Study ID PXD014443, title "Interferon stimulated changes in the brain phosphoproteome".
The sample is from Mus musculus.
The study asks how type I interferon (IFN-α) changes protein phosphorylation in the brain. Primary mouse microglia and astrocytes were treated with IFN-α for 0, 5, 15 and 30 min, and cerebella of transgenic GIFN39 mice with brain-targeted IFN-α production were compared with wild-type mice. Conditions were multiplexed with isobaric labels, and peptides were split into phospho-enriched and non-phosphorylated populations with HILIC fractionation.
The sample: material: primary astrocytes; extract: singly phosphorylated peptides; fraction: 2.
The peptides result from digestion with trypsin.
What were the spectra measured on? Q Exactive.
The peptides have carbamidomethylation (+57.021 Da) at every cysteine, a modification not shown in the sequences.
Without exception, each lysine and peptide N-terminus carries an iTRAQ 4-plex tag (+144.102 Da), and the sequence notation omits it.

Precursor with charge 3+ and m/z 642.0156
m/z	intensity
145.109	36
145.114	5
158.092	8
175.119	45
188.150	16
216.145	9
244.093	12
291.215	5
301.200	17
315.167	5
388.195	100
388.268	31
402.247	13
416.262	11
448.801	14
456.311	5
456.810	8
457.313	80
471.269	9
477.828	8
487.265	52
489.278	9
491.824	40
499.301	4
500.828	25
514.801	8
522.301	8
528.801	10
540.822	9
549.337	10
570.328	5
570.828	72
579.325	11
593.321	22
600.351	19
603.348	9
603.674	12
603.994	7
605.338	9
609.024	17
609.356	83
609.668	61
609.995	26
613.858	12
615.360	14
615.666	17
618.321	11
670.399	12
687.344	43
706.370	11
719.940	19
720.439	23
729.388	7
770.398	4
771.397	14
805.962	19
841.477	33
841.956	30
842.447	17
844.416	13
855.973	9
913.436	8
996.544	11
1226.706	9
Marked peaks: y1 +K at 291.215 | y2 +P at 388.268 | y5^2 +PKR at 457.313 | b1 +A at 216.145 | b3 +GD at 388.195 | b4 +V at 487.265 | b5 +L at 600.351 | b6 +E at 729.388 | b7 +D at 844.416 | y5-NH3^2 at 448.801 | y6-H3PO4^2 at 491.824 | y7-H3PO4^2 at 549.337 | y8-H3PO4 at 1226.706 | y8-H3PO4^2 at 613.858 | y9-H3PO4^2 at 670.399 | y10-H3PO4^2 at 719.940 | y12-H3PO4^2 at 805.962 | b8-H3PO4 at 913.436 | a1 at 188.150 | p-H3PO4^3 at 609.356 | intact tag at 145.109 | y10-H3PO4^2 13C at 720.439
Candidate sequences:
- AGDVLEDS[+79.9663]PKRPK [0.99]
Molecular formula: C72[13C]9H139N21[15N]3O27P | Calculated mass: 1923.0192 Da | Mass error: +3.0 ppm | Measured neutral mass: 1923.025 Da